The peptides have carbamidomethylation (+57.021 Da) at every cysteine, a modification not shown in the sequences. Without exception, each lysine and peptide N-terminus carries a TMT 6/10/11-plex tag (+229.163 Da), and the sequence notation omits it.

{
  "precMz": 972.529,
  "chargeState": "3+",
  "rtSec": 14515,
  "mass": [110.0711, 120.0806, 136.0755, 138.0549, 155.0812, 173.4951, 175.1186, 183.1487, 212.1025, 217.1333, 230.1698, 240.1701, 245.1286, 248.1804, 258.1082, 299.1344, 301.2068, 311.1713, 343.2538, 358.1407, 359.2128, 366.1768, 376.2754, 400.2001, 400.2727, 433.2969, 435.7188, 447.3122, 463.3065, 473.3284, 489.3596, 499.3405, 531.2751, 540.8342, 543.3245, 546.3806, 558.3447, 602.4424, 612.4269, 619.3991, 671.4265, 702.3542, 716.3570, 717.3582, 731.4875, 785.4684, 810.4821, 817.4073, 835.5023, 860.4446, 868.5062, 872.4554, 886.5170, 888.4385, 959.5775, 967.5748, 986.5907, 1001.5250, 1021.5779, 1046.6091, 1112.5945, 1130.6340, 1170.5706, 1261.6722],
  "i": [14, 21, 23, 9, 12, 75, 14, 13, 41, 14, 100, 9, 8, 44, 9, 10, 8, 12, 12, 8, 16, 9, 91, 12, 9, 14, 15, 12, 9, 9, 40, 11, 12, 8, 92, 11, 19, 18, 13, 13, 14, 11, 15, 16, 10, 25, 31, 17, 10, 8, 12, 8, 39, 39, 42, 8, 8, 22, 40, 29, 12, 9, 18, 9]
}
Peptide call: AVASLNTPFMPSNPNVSPMEIIK
Estimated confidence: almost certain
Next best: nothing close
Matched intensity: 39%
Cleavages seen: 14 of 22
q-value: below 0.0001
Peak labels: 230.17 -> tag ion | 376.28 -> y(1) | 959.58 -> y(6) | 489.36 -> y(2) | 886.52 -> b(7) | 1046.61 -> y(7) | 785.47 -> b(6) | 120.08 -> imm(F) | 558.34 -> b(4) | 602.44 -> y(3) | 671.43 -> b(5) | 868.51 -> b(7)-H2O | 311.17 -> int. PNV | 731.49 -> y(4) | 299.13 -> int. PSN | 1261.67 -> b(10) | 400.27 -> b(2) | 1130.63 -> b(9) | 301.21 -> b(1) | 358.14 -> int. PME

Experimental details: The analysed material came from Sus scrofa domesticus. Recorded for this sample: strain: Large White; material: myocardial tissue. The sample was digested using trypsin. Precursors were fragmented using HCD; instrument: Orbitrap Fusion.